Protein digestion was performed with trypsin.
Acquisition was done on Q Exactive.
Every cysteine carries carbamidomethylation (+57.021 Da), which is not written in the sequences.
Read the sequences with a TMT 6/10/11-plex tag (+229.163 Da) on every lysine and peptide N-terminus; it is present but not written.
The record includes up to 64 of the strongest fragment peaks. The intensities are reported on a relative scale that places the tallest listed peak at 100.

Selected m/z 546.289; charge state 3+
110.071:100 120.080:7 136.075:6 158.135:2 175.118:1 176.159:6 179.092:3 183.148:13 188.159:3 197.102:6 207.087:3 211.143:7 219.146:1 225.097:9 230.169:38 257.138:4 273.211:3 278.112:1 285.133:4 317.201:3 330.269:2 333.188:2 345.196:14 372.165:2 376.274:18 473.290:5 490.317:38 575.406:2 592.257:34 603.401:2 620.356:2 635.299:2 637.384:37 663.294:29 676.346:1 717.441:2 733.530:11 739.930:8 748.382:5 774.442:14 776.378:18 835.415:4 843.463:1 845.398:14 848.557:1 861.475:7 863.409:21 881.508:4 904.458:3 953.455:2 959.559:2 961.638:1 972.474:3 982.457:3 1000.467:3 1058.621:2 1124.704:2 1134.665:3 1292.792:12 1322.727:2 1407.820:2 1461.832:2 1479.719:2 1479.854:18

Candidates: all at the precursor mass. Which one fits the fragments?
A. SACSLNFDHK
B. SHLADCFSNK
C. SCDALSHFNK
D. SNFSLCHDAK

C fits best.

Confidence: 0.99
Assignments:
imm H 110.071
y2 490.317
intact tag 230.169
y3 637.384
b3 592.257
b4 663.294
b6 863.409
y1 376.274
b5 776.378
y4 774.442
b6-H2O 845.398
int(SH) 225.097
imm F 120.080
y5 861.475
int(SH-CO) 197.102
y2-NH3 473.290
a5 748.382
int(HF-CO) 257.138
a6 835.415
int(HF) 285.133
b7 1000.467
b7-H2O 982.457
b1 317.201
a7 972.474
int(SH-H2O) 207.087
a4 635.299
y3-NH3 620.356
int(SHF) 372.165
y5-H2O 843.463